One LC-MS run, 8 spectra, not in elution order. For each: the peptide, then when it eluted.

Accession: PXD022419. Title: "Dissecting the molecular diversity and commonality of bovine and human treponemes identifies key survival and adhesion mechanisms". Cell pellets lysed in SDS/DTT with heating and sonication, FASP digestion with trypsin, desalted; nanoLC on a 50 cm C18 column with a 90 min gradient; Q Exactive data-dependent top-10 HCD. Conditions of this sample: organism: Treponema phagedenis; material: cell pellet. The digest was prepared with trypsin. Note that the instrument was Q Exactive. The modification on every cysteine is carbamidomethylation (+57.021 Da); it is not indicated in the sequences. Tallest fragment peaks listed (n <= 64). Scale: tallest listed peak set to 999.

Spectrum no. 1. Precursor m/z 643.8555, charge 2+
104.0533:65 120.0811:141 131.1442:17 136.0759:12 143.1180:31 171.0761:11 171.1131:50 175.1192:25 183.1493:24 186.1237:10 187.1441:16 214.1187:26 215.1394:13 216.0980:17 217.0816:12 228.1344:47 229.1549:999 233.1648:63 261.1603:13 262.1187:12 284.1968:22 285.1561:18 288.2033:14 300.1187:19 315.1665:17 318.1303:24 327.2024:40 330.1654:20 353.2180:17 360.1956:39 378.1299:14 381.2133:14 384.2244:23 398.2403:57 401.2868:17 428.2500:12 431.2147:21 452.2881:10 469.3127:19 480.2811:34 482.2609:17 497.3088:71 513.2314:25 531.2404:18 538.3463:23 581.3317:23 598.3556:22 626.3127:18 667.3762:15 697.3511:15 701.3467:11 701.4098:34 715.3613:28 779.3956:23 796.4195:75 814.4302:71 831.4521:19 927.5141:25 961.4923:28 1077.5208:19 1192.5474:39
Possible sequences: {"AVINVTSEIMPL": "99%"}
Interpreted peaks:
104.0533 imm M
143.1180 a2
171.1131 b2
186.1237 internal NV-CO
214.1187 internal NV
217.0816 internal SE
228.1344 internal IN
229.1549 y2
284.1968 b3
300.1187 internal TSE-H2O
315.1665 internal NVT
318.1303 internal TSE
327.2024 internal VIN
330.1654 internal SEI
360.1956 y3
381.2133 b4-NH3
398.2403 b4
428.2500 internal INVT
431.2147 internal TSEI
469.3127 a5
480.2811 b5-NH3
497.3088 b5
581.3317 b6-NH3
598.3556 b6
667.3762 b7-H2O
796.4195 b8-H2O
814.4302 b8
927.5141 b9
RT: 75.0 min

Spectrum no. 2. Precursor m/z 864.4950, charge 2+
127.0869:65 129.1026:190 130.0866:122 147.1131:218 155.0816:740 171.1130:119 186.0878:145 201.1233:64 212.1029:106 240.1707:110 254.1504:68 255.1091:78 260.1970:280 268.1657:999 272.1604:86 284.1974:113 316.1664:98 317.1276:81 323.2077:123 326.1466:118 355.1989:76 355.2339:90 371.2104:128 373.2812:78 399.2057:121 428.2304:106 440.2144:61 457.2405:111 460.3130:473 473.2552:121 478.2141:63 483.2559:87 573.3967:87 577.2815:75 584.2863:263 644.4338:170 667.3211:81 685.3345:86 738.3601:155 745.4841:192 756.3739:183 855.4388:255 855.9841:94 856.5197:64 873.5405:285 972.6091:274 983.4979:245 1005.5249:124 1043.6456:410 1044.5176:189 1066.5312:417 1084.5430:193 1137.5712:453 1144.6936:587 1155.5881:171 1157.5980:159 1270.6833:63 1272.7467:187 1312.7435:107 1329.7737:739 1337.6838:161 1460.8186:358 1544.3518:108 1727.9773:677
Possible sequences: {"PGLMGQTAVQTAISILK": "99%"}
Interpreted peaks:
127.0869 a2
129.1026 y1-H2O
130.0866 y1-NH3
147.1131 y1
155.0816 b2
171.1130 internal GL
186.0878 internal GQ
201.1233 internal IS
240.1707 a3
254.1504 internal TAV-H2O
260.1970 y2
268.1657 b3
272.1604 internal TAV
317.1276 internal MGQ
371.2104 a4
373.2812 y3
399.2057 b4
460.3130 y4
573.3967 y5
584.2863 b6
644.4338 y6
667.3211 b7-H2O
685.3345 b7
738.3601 b8-H2O
745.4841 y7
756.3739 b8
855.4388 b9
855.9841 parent-NH3(2+)
856.5197 y8-NH3
873.5405 y8
972.6091 y9
983.4979 b10
1043.6456 y10
1066.5312 b11-H2O
1084.5430 b11
1137.5712 b12-H2O
1144.6936 y11
1155.5881 b12
1272.7467 y12
1312.7435 y13-NH3
1329.7737 y13
1337.6838 b14-H2O
1460.8186 y14
1727.9773 parent
RT: 73.2 min

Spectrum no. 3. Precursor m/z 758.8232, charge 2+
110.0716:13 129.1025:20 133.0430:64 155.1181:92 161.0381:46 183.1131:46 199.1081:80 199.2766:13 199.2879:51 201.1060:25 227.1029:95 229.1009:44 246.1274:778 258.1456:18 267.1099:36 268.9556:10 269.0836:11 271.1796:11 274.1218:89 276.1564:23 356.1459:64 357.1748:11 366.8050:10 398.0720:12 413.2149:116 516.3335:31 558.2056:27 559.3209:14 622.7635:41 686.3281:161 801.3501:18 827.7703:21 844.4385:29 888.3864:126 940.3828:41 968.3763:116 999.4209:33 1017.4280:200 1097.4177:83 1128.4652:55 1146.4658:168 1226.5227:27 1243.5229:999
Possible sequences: {"CLPEESDSWHEK": "99%"}
Interpreted peaks:
110.0716 imm H
129.1025 y1-H2O
133.0430 a1
199.1081 internal PE-CO
227.1029 internal PE
246.1274 a2
258.1456 y2-H2O
267.1099 internal HE
274.1218 b2
276.1564 y2
356.1459 internal PEE
413.2149 y3
558.2056 internal PEESD
686.3281 y5
801.3501 y6
888.3864 y7
999.4209 y8-H2O
1017.4280 y8
1128.4652 y9-H2O
1146.4658 y9
1243.5229 y10
RT: 31.3 min

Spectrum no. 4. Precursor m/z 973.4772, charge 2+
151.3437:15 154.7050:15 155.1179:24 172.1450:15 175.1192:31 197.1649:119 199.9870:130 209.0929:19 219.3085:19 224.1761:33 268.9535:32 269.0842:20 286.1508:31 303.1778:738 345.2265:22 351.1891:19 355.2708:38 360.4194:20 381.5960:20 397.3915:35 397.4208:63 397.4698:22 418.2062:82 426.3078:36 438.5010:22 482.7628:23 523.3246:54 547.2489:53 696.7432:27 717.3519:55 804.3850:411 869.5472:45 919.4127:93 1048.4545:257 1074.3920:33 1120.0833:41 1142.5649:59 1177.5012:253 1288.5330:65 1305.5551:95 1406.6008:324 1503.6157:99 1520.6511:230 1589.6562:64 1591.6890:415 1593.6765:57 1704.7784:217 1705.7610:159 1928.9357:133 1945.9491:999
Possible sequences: {"KILANTQEEDSAVEDQR": "99%"}
Interpreted peaks:
175.1192 y1
224.1761 b2-H2O
286.1508 y2-NH3
303.1778 y2
355.2708 b3
418.2062 y3
426.3078 b4
523.3246 b5-NH3
547.2489 y4
717.3519 y6
804.3850 y7
919.4127 y8
1048.4545 y9
1142.5649 b10
1177.5012 y10
1288.5330 y11-NH3
1305.5551 y11
1406.6008 y12
1503.6157 y13-NH3
1520.6511 y13
1591.6890 y14
1704.7784 y15
1945.9491 parent
RT: 29.1 min

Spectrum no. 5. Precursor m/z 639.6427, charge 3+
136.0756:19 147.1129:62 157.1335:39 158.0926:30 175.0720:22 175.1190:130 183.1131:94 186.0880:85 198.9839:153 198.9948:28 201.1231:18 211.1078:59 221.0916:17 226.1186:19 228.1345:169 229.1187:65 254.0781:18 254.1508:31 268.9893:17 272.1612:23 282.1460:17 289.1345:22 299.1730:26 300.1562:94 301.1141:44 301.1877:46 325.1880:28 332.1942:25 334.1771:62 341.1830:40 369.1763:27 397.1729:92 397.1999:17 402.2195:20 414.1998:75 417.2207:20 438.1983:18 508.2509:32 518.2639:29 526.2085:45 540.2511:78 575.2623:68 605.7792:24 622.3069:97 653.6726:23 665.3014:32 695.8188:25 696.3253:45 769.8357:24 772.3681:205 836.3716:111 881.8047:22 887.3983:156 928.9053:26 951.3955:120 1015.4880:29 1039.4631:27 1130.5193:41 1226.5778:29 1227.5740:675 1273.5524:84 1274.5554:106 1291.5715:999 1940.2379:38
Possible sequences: {"LNADIVPDKN[+0.9840]GNM[+15.9949]TQNR": "98%"}
Interpreted peaks:
158.0926 y1-NH3
175.1190 y1
186.0880 internal NA
201.1231 internal DI-CO
211.1078 b2-NH3
228.1345 b2
229.1187 internal DI
282.1460 b3-NH3
299.1730 b3
300.1562 internal ADI
301.1141 internal NAD
341.1830 internal PDK
397.1729 b4-NH3
414.1998 b4
417.2207 y3
508.2509 y9-CH4SO(2+)
518.2639 y4
540.2511 y9(2+)
665.3014 y5
695.8188 y12(2+)
772.3681 y7-CH4SO
836.3716 y7
887.3983 y8-CH4SO
951.3955 y8
1015.4880 y9-CH4SO
1130.5193 y10-CH4SO
1227.5740 y11-CH4SO
1273.5524 y11-H2O
1274.5554 y11-NH3
1291.5715 y11
RT: 30.9 min

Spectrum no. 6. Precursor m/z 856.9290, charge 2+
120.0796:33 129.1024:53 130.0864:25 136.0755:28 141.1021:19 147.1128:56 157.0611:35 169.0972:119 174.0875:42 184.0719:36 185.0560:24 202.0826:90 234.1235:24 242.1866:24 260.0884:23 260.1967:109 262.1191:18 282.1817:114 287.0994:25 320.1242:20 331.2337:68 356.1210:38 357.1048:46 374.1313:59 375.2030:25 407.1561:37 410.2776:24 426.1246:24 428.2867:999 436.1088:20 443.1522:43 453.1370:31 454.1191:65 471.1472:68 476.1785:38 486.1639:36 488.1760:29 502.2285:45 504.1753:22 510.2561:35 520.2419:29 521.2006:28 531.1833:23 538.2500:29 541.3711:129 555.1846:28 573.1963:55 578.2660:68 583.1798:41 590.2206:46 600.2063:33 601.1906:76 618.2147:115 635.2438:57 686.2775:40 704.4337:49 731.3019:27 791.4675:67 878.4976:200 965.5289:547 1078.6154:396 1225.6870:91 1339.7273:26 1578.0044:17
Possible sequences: {"NSGDNFLSSSYLPALK": "99%"}
Interpreted peaks:
120.0796 imm F
129.1024 y1-H2O
130.0864 y1-NH3
136.0755 imm Y
141.1021 internal PA-CO
147.1128 y1
169.0972 internal PA
174.0875 a2
184.0719 b2-H2O
185.0560 b2-NH3
202.0826 b2
234.1235 internal NF-CO
242.1866 y2-H2O
260.0884 internal SGD
260.1967 y2
262.1191 internal NF
282.1817 internal LPA
287.0994 internal GDN
331.2337 y3
356.1210 b4-H2O
357.1048 b4-NH3
374.1313 b4
375.2030 internal NFL
410.2776 y4-H2O
428.2867 y4
471.1472 b5-NH3
488.1760 b5
541.3711 y5
618.2147 b6-NH3
635.2438 b6
704.4337 y6
731.3019 b7-NH3
791.4675 y7
878.4976 y8
965.5289 y9
1078.6154 y10
1225.6870 y11
1339.7273 y12
RT: 64.0 min

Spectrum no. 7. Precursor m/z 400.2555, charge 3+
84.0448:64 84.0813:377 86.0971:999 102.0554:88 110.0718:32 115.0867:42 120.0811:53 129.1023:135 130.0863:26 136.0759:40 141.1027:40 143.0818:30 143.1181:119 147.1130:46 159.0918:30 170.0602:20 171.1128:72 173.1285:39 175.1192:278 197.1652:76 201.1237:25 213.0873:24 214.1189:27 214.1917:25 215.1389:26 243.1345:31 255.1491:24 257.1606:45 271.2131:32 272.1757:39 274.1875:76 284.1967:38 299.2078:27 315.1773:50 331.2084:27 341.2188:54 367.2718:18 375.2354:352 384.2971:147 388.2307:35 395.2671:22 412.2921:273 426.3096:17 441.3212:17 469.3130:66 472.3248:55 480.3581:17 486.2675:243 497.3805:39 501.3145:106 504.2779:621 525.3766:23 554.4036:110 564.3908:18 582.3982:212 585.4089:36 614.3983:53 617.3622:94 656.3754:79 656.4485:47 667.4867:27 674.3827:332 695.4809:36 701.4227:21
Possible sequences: {"KIGIIGLETVR": "99%"}
Interpreted peaks:
84.0448 imm E-H2O
84.0813 imm K-NH3
86.0971 imm L/I
102.0554 imm E
141.1027 b3-H2O(2+)
143.1181 internal IG-CO
171.1128 internal IG
173.1285 internal TV-CO
175.1192 y1
201.1237 internal TV
214.1917 a2
215.1389 internal LE-CO
243.1345 internal LE
257.1606 y2-NH3
271.2131 a3
274.1875 y2
284.1967 internal IGI
299.2078 b3
341.2188 internal GIIG
375.2354 y3
384.2971 a4
395.2671 b4-NH3
412.2921 b4
486.2675 y4-H2O
497.3805 a5
504.2779 y4
525.3766 b5
554.4036 a6
564.3908 b6-H2O
582.3982 b6
617.3622 y5
656.3754 y6-H2O
667.4867 a7
674.3827 y6
695.4809 b7
RT: 45.6 min

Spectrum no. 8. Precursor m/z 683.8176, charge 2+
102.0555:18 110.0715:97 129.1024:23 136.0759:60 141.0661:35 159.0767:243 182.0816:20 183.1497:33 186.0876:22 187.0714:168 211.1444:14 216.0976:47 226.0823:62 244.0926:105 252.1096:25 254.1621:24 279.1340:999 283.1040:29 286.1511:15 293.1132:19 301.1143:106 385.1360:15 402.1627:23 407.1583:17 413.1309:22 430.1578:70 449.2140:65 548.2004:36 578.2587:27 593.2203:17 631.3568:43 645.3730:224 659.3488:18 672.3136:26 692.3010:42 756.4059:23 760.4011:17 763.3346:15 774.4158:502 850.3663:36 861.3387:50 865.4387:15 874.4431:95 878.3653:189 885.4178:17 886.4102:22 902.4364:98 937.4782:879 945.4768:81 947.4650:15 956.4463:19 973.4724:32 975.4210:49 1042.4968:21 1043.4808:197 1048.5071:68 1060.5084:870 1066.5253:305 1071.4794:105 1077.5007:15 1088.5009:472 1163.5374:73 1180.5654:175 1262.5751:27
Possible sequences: {"DANEYERPLPY": "99%"}
Interpreted peaks:
102.0555 imm E
136.0759 imm Y
159.0767 a2
182.0816 y1
183.1497 internal PL-CO
186.0876 internal AN
187.0714 b2
211.1444 internal PL
216.0976 internal NE-CO
226.0823 internal NE-H2O
244.0926 internal NE
254.1621 internal RP
279.1340 y2
283.1040 b3-H2O
286.1511 internal ER
293.1132 internal EY
301.1143 b3
402.1627 a4
407.1583 internal NEY
413.1309 b4-NH3
430.1578 b4
449.2140 internal YER
578.2587 internal EYER
593.2203 b5
645.3730 y5
756.4059 y6-H2O
774.4158 y6
850.3663 a7
861.3387 b7-NH3
878.3653 b7
937.4782 y7
975.4210 b8
1048.5071 y8-H2O
1060.5084 a9
1066.5253 y8
1071.4794 b9-NH3
1088.5009 b9
1163.5374 y9-NH3
1180.5654 y9
RT: 47.9 min